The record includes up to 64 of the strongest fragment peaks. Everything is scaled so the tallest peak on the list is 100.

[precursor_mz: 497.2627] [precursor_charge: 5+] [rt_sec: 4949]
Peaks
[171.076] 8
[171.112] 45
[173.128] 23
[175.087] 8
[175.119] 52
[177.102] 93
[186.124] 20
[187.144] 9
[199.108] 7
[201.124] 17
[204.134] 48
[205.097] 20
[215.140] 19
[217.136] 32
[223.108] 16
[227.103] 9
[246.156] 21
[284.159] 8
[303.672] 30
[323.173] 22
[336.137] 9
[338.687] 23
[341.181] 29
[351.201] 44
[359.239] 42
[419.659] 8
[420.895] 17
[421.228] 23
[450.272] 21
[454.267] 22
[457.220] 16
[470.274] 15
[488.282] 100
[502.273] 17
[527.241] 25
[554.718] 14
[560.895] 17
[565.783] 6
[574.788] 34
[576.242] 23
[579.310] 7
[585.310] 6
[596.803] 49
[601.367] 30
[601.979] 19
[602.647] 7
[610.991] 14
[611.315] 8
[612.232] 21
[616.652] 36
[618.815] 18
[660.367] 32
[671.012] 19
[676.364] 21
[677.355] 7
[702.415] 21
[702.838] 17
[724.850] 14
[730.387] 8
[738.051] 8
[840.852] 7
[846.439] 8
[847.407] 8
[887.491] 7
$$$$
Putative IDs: {"VATSIYGTIKPDPTLGQTIEIAR + a calcium ion in place of two protons (+37.947 Da) (site open)": "90%"}
Protein: Aldehyde-alcohol dehydrogenase (adhE, A0AAX1K2M4); Location: 519-541; Organism: Streptococcus mutans; Observed mass: 2481.277 Da
Marked peaks: 171.112 = b2+ | 175.119 = y1+ | 246.156 = y2+ | 341.181 = b4-H2O+ | 359.239 = y3+ | 454.267 = b5-H2O+ | 470.274 = y4-H2O+ | 488.282 = y4+ | 601.367 = y5+ | 616.652 = y17+++ | 671.012 = y18+++ | 702.415 = y6+ | 724.850 = y13++ | 887.491 = y8+

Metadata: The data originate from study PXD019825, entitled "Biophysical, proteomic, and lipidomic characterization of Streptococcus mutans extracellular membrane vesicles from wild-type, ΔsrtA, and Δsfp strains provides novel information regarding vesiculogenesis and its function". Source species: Streptococcus mutans serotype C. Peptides were generated by digestion with trypsin. The peptides were measured on Q Exactive HF.